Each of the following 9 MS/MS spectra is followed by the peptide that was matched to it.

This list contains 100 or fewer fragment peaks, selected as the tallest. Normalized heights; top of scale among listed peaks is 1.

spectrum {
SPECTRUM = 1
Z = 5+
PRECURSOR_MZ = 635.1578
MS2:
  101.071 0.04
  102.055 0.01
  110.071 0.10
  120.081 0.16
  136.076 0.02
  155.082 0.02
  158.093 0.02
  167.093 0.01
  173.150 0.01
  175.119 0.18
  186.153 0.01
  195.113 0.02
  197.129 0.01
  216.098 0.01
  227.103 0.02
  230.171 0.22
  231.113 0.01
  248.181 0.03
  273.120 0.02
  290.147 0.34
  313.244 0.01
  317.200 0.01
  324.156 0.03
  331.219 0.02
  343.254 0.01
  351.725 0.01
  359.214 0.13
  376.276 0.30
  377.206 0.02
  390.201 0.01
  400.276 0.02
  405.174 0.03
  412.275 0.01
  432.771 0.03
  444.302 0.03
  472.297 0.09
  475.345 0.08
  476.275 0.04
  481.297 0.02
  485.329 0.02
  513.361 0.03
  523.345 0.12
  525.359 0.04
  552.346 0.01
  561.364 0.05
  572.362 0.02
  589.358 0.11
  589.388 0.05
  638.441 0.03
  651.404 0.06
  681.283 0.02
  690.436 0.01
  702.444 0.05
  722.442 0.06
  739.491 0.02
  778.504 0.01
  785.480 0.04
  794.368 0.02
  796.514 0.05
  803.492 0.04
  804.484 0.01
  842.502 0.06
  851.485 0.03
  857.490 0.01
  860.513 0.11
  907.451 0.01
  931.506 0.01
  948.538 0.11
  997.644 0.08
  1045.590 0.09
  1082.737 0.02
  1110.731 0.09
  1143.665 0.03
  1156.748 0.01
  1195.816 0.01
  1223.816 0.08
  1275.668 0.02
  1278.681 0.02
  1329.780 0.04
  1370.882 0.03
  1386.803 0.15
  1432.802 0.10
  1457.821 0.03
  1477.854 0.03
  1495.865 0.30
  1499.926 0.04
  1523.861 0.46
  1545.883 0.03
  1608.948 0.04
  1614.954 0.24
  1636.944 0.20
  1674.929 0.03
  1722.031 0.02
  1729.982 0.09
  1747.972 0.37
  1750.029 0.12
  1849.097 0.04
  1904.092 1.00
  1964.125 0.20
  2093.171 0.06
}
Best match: [TMT6plex]-LGIQTDDK[TMT6plex]GHIIVDEFQNTNVK[TMT6plex]
Match probability: 0.99
Chemical formula: C132[13C]12H234N33[15N]3O43 | Bond coverage: 17 of 21
Matched peaks: 376.276: y1 | 475.345: y2 | 589.388: y3 | 690.436: y4 | 804.484: y5 | 343.254: b1 | 400.276: b2 | 513.361: b3 | 857.490: b6 | 1329.780: b8 | 1386.803: b9 | 1523.861: b10 | 1636.944: b11 | 1750.029: b12 | 1849.097: b13 | 1964.125: b14 | 2093.171: b15 | 572.362: y3-NH3 | 1495.865: a10 | 1608.948: a11 | 1722.031: a12 | 552.346: int K[TMT6plex]GH | 101.071: imm. Q | 102.055: imm. E | 110.071: imm. H | 120.081: imm. F | 230.171: whole tag

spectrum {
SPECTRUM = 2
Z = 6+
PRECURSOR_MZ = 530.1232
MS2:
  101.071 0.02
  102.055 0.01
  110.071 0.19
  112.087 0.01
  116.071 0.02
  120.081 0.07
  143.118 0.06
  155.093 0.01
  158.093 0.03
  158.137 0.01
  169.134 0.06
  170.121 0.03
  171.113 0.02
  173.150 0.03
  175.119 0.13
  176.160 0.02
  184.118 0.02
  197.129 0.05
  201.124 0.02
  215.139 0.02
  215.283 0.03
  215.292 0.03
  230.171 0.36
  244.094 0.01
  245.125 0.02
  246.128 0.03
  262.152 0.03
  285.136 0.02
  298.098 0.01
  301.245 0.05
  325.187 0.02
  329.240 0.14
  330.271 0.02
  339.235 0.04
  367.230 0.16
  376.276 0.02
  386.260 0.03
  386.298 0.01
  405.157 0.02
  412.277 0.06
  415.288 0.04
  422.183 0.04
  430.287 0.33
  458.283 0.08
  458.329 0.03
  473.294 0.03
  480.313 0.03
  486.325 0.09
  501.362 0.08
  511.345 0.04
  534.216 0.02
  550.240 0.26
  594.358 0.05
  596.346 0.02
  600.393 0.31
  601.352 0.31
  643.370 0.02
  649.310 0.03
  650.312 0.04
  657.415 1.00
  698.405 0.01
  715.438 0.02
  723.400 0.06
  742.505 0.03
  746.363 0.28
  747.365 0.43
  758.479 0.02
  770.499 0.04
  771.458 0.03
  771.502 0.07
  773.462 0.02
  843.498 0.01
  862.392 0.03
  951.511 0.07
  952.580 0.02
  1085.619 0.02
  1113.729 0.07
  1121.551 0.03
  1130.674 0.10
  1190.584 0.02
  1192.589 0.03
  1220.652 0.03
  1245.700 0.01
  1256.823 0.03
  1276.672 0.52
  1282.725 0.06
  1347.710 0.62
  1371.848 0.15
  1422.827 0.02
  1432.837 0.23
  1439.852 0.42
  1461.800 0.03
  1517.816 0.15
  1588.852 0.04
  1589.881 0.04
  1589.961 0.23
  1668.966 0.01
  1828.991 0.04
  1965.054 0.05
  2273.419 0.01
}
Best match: [TMT6plex]-HLNEIDLFHC[Carbamidomethyl]IDPNDSK[TMT6plex]HK[TMT6plex]R
Match probability: 0.90
Chemical formula: C131[13C]12H226N37[15N]3O39S | Bond coverage: 9 of 19
Matched peaks: 175.119: y1 | 1113.729: y5 | 1439.852: y8 | 1965.054: y12 | 367.230: b1 | 184.118: b1++ | 480.313: b2 | 594.358: b3 | 723.400: b4 | 951.511: b6 | 158.093: y1-NH3 | 1422.827: y8-NH3 | 746.363: b10-NH3++ | 339.235: a1 | 102.055: imm. E | 110.071: imm. H | 112.087: imm. R-NH3 | 120.081: imm. F | 230.171: whole tag

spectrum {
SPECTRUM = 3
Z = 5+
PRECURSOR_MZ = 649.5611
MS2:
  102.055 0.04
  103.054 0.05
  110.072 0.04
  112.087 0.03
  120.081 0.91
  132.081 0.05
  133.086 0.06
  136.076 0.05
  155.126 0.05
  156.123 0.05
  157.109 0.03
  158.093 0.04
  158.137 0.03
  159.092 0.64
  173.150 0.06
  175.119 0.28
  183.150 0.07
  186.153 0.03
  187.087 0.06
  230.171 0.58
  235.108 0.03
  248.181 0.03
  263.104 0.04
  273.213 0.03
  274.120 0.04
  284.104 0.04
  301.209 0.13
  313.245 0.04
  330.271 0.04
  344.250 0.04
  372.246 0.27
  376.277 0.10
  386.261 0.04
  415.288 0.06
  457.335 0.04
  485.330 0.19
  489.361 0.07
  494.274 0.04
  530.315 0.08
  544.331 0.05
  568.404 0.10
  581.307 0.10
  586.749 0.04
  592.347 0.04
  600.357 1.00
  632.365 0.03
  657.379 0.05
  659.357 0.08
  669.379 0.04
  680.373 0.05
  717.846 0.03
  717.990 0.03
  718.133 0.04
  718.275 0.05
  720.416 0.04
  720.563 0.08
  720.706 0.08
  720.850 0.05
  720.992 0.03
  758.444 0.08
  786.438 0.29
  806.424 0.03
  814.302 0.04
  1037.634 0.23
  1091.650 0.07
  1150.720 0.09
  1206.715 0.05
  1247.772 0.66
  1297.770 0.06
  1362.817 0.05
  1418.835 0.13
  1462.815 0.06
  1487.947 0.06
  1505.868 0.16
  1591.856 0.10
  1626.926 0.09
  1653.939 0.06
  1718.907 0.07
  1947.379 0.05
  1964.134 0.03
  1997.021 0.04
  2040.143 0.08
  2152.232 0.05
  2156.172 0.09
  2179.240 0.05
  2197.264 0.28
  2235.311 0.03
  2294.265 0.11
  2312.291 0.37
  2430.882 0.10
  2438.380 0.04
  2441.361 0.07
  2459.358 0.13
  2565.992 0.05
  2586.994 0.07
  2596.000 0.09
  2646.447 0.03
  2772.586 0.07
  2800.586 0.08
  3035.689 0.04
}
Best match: [TMT6plex]-AAIDWFDGK[TMT6plex]EFSGNPIK[TMT6plex]VSFATR
Match probability: 0.99
Chemical formula: C142[13C]12H234N33[15N]3O40 | Bond coverage: 16 of 22
Matched peaks: 175.119: y1 | 494.274: y4 | 581.307: y5 | 680.373: y6 | 1037.634: y7 | 1150.720: y8 | 1247.772: y9 | 1418.835: y11 | 1505.868: y12 | 301.209: b1 | 372.246: b2 | 485.330: b3 | 600.357: b4 | 786.438: b5 | 1462.815: b9 | 1591.856: b10 | 1997.021: b14 | 157.109: y1-H2O | 158.093: y1-NH3 | 2179.240: y16-NH3 | 2294.265: y17-NH3 | 2646.447: b18-NH3 | 273.213: a1 | 344.250: a2 | 457.335: a3 | 758.444: a5 | 235.108: int FS | 263.104: int FD | 415.288: int GK[TMT6plex] | 530.315: int DGK[TMT6plex] | 544.331: int GK[TMT6plex]E | 568.404: int PIK[TMT6plex] | 659.357: int DGK[TMT6plex]E | 102.055: imm. E | 112.087: imm. R-NH3 | 120.081: imm. F | 159.092: imm. W | 230.171: whole tag

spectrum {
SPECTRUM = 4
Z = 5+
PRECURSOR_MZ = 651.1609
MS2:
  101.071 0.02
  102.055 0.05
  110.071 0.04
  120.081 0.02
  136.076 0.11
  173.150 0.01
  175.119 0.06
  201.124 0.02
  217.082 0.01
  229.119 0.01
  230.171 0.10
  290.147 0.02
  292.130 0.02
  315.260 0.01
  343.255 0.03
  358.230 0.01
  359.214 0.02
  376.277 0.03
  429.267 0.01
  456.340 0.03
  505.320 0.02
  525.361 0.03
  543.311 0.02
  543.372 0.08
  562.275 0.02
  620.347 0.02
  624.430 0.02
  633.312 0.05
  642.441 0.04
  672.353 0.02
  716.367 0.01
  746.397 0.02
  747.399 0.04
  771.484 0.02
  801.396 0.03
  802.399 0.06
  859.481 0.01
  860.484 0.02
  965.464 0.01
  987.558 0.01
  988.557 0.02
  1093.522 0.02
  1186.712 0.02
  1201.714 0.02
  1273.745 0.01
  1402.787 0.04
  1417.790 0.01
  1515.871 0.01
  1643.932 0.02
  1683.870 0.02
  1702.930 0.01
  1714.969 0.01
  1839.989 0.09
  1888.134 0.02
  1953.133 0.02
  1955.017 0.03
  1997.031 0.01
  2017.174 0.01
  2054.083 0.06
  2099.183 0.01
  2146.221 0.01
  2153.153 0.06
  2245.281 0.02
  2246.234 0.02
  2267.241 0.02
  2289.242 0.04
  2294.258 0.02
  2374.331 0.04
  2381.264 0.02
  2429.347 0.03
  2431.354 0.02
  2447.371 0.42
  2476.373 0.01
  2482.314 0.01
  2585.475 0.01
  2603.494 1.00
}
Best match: [TMT6plex]-LISVETDIVVDHYK[TMT6plex]EEK[TMT6plex]FEDR
Match probability: 0.90
Chemical formula: C138[13C]12H238N31[15N]3O45 | Bond coverage: 8 of 20
Matched peaks: 175.119: y1 | 290.147: y2 | 343.255: b1 | 456.340: b2 | 543.372: b3 | 642.441: b4 | 771.484: b5 | 987.558: b7 | 525.361: b3-H2O | 624.430: b4-H2O | 315.260: a1 | 102.055: imm. E | 110.071: imm. H | 120.081: imm. F | 136.076: imm. Y | 230.171: whole tag

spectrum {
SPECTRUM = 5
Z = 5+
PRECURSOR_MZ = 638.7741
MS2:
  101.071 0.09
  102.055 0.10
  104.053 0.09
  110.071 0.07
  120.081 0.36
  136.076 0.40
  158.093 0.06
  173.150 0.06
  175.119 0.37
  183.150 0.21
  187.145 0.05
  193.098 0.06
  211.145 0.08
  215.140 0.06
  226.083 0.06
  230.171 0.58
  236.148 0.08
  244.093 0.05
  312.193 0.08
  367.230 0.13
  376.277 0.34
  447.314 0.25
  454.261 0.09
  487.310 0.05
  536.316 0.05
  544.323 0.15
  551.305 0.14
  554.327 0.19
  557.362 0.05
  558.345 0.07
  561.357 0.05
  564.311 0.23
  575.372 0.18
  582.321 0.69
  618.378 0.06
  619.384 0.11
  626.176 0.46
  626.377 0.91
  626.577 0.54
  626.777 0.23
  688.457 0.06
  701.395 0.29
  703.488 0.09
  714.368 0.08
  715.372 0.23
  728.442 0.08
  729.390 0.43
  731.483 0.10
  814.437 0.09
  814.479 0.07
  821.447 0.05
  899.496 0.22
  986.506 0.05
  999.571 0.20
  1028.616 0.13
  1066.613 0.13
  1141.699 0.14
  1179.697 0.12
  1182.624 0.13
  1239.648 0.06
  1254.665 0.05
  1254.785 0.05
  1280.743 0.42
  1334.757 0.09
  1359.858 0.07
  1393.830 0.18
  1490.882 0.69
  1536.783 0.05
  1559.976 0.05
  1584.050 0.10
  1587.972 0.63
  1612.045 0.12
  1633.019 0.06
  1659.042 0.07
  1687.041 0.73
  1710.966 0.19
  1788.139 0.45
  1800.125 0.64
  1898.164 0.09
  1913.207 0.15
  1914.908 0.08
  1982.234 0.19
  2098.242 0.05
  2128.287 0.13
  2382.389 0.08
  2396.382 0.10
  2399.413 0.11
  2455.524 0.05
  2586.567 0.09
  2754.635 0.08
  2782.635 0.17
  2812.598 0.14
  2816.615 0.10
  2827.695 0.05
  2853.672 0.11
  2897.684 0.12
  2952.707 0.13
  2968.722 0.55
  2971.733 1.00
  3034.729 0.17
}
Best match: [TMT6plex]-SGK[TMT6plex]PAELLK[TMT6plex]M[Oxidation]FGIDRDAIAQAVR
Match probability: 0.90
Chemical formula: C133[13C]12H244N35[15N]3O39S | Bond coverage: 10 of 22
Matched peaks: 175.119: y1 | 544.323: y5 | 728.442: y7 | 999.571: y9 | 2816.615: y21 | 731.483: b3 | 1028.616: b6 | 1141.699: b7 | 1254.785: b8 | 1612.045: b9 | 158.093: y1-NH3 | 2098.242: y17-CH4SO | 619.384: b8-NH3++ | 703.488: a3 | 1584.050: a9 | 101.071: imm. Q | 102.055: imm. E | 104.053: imm. M | 120.081: imm. F | 230.171: whole tag

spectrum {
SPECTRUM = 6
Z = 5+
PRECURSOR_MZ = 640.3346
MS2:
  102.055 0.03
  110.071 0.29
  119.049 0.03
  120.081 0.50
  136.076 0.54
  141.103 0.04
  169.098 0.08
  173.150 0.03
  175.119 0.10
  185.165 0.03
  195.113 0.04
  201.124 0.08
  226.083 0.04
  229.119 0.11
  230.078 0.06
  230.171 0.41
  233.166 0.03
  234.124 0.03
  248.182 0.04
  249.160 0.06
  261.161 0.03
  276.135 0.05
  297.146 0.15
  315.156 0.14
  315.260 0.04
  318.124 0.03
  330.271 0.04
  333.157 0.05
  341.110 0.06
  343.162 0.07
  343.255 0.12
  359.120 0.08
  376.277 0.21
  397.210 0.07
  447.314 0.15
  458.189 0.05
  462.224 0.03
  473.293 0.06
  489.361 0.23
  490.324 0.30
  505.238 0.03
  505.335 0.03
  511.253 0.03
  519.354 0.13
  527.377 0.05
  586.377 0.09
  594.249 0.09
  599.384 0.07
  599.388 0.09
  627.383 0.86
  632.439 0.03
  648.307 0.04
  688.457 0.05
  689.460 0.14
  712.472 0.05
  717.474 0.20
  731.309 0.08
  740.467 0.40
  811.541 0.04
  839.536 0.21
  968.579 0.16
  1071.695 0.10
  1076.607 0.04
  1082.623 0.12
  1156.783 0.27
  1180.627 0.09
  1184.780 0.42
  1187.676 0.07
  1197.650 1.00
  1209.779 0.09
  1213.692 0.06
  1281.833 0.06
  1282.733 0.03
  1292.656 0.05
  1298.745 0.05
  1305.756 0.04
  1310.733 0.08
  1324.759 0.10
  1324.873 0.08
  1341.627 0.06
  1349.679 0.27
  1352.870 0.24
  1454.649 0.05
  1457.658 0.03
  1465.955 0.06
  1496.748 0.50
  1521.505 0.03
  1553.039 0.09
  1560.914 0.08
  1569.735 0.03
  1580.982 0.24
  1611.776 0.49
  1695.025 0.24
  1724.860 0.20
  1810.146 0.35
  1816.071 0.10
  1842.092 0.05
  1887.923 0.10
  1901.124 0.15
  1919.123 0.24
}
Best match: [TMT6plex]-IFHIVENDLYIDFGGK[TMT6plex]FHC[Carbamidomethyl]VC[Carbamidomethyl]R
Match probability: 0.99
Chemical formula: C141[13C]8H223N35[15N]2O37S2 | Bond coverage: 17 of 21
Matched peaks: 175.119: y1 | 594.249: y4 | 731.309: y5 | 1292.656: y8 | 1349.679: y9 | 1496.748: y10 | 1611.776: y11 | 1724.860: y12 | 1887.923: y13 | 343.255: b1 | 490.324: b2 | 627.383: b3 | 740.467: b4 | 839.536: b5 | 968.579: b6 | 1082.623: b7 | 1197.650: b8 | 1310.733: b9 | 318.124: y2-NH3 | 1180.627: b8-NH3 | 315.260: a1 | 599.388: a3 | 712.472: a4 | 811.541: a5 | 1282.733: a9 | 201.124: int VE-CO | 229.119: int VE | 230.078: int ND | 341.110: int END-H2O | 343.162: int VEN | 359.120: int END | 458.189: int VEND | 505.335: int K[TMT6plex]F | 102.055: imm. E | 110.071: imm. H | 120.081: imm. F | 136.076: imm. Y | 230.171: whole tag

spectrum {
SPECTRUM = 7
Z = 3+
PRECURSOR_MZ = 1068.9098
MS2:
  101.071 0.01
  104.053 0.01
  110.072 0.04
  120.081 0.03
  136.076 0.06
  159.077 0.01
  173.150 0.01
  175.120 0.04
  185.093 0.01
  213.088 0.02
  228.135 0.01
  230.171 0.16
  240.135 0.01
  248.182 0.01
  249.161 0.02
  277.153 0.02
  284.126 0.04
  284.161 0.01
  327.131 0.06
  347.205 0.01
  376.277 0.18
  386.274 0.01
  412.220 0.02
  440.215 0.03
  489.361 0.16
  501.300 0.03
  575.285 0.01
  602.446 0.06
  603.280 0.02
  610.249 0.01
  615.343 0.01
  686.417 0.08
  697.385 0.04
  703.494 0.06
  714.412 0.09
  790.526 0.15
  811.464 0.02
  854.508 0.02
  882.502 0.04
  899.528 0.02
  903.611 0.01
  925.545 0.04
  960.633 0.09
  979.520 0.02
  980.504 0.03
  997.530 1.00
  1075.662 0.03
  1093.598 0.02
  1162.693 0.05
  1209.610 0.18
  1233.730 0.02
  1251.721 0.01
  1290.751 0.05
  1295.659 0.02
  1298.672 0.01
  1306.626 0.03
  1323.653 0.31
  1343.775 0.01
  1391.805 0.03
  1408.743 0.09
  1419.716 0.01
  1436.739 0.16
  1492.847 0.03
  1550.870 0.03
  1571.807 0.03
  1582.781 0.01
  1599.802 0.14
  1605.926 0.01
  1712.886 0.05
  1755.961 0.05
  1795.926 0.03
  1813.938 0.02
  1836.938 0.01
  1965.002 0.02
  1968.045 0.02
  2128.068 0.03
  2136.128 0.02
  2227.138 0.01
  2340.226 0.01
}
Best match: [TMT6plex]-RDGGVPADPDNIYLTTGASDGISTILK[TMT6plex]
Match probability: 0.99
Chemical formula: C134[13C]8H232N34[15N]2O47 | Bond coverage: 24 of 26
Matched peaks: 376.277: y1 | 489.361: y2 | 602.446: y3 | 703.494: y4 | 790.526: y5 | 903.611: y6 | 960.633: y7 | 1075.662: y8 | 1162.693: y9 | 1233.730: y10 | 1290.751: y11 | 1391.805: y12 | 1492.847: y13 | 1605.926: y14 | 386.274: b1 | 501.300: b2 | 615.343: b4 | 714.412: b5 | 811.464: b6 | 882.502: b7 | 997.530: b8 | 1209.610: b10 | 1323.653: b11 | 1436.739: b12 | 1599.802: b13 | 1712.886: b14 | 1813.938: b15 | 697.385: b5-NH3 | 979.520: b8-H2O | 980.504: b8-NH3 | 1306.626: b11-NH3 | 1419.716: b12-NH3 | 1582.781: b13-NH3 | 1795.926: b15-H2O | 686.417: a5 | 854.508: a7 | 1295.659: a11 | 1408.743: a12 | 1571.807: a13 | 159.077: int TG | 185.093: int DP-CO | 213.088: int DP | 228.135: int NI | 284.126: int PAD | 327.131: int PDN | 440.215: int PDNI | 603.280: int PDNIY | 610.249: int PADPDN | 136.076: imm. Y | 230.171: whole tag

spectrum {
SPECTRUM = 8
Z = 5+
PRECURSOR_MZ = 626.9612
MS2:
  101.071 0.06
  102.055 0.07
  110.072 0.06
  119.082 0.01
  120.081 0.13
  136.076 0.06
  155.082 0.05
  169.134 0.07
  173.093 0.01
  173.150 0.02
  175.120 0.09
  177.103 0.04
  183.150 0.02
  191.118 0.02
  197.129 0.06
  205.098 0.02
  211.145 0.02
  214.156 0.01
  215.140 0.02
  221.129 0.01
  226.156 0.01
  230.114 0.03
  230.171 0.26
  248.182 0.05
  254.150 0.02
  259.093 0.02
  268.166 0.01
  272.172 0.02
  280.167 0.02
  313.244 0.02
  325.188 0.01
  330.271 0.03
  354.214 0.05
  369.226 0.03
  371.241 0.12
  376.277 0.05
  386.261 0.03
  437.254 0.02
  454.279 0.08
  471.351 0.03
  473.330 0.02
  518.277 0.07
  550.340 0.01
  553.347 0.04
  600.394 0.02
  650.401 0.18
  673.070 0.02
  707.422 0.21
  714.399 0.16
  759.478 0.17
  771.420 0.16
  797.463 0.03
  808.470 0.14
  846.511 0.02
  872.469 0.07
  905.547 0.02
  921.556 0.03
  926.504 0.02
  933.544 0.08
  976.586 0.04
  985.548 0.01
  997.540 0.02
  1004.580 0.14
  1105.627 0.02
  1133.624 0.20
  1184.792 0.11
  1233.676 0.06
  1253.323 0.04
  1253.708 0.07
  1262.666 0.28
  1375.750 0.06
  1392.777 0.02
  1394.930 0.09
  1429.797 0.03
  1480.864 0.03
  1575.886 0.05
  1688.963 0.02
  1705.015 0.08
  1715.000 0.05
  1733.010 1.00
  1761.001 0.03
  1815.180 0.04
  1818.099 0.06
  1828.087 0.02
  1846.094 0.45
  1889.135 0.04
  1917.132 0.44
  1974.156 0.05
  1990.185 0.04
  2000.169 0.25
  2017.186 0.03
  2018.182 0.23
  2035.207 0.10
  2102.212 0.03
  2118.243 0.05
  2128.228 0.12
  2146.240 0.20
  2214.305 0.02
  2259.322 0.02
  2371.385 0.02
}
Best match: [TMT6plex]-K[TMT6plex]GDSSAEELK[TMT6plex]LATQLTGPVM[Oxidation]PVR
Match probability: 0.99
Chemical formula: C128[13C]12H239N32[15N]3O42S | Bond coverage: 18 of 22
Matched peaks: 175.120: y1 | 371.241: y3 | 518.277: y4 | 714.399: y6 | 771.420: y7 | 872.469: y8 | 985.548: y9 | 759.478: b3 | 846.511: b4 | 933.544: b5 | 1004.580: b6 | 1133.624: b7 | 1262.666: b8 | 1375.750: b9 | 1733.010: b10 | 1846.094: b11 | 1917.132: b12 | 2018.182: b13 | 2146.240: b14 | 2259.322: b15 | 354.214: y3-NH3 | 454.279: y4-CH4SO | 553.347: y5-CH4SO | 650.401: y6-CH4SO | 707.422: y7-CH4SO | 808.470: y8-CH4SO | 921.556: y9-CH4SO | 1715.000: b10-H2O | 1828.087: b11-H2O | 2000.169: b13-H2O | 2128.228: b14-H2O | 905.547: a5 | 976.586: a6 | 1105.627: a7 | 1705.015: a10 | 1818.099: a11 | 1889.135: a12 | 1990.185: a13 | 2118.243: a14 | 155.082: int GP | 169.134: int PV-CO | 173.093: int AT | 197.129: int PV | 215.140: int LT | 230.114: int TQ | 254.150: int GPV | 259.093: int EE | 471.351: int LK[TMT6plex] | 600.394: int ELK[TMT6plex] | 101.071: imm. Q | 102.055: imm. E | 230.171: whole tag

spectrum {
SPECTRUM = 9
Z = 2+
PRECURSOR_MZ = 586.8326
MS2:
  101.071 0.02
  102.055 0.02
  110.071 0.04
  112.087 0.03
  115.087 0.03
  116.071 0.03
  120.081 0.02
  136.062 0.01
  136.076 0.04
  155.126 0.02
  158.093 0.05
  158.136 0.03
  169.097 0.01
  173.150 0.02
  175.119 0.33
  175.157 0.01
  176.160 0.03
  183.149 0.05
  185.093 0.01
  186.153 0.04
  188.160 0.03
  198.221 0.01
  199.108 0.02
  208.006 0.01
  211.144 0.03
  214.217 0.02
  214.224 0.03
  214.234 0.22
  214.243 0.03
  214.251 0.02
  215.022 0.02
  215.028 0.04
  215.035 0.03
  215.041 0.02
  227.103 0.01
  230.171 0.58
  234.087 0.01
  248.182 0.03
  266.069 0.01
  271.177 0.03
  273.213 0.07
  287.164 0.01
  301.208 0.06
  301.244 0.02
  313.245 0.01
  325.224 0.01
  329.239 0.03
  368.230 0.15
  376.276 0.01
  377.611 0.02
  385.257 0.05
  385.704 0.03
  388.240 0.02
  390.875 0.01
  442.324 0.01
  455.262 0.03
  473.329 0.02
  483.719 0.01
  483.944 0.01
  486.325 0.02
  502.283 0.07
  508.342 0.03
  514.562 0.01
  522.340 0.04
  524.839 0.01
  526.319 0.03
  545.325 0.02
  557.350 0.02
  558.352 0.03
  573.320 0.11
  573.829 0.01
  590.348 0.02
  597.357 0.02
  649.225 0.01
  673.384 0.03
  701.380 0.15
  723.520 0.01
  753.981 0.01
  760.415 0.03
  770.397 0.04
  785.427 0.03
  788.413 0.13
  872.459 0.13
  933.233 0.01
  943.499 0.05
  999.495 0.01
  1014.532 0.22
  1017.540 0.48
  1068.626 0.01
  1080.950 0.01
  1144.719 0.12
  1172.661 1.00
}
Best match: [TMT6plex]-ASGGAQSPLR
Match probability: 0.99
Chemical formula: C46[13C]4H86N15[15N]O16 | Bond coverage: 7 of 9
Matched peaks: 175.119: y1 | 385.257: y3 | 785.427: y8 | 872.459: y9 | 301.208: b1 | 388.240: b2 | 502.283: b4 | 573.320: b5 | 701.380: b6 | 788.413: b7 | 158.093: y1-NH3 | 271.177: y2-NH3 | 368.230: y3-NH3 | 455.262: y4-NH3 | 770.397: b7-H2O | 273.213: a1 | 545.325: a5 | 673.384: a6 | 760.415: a7 | 1172.661: prec | 101.071: imm. Q | 112.087: imm. R-NH3 | 230.171: whole tag

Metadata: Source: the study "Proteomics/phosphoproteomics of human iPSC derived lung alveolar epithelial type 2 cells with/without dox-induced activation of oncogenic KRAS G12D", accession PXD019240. The sample under study is from Homo sapiens. Human iPSC-derived alveolar epithelial type 2 cells (iAEC2s) engineered with a doxycycline-inducible oncogenic KRAS G12D cassette were used to model the earliest events of lung adenocarcinoma initiation. Dox-exposed and vehicle-exposed cells were compared by TMT-labelled deep proteomics and phosphoproteomics; all eight samples were pooled in one TMT set, so every run holds both conditions. Digestion was done with trypsin. The instrument was Q Exactive HF-X. Fragment m/z values are singly charged equivalents where a charge could be assigned, and as recorded otherwise.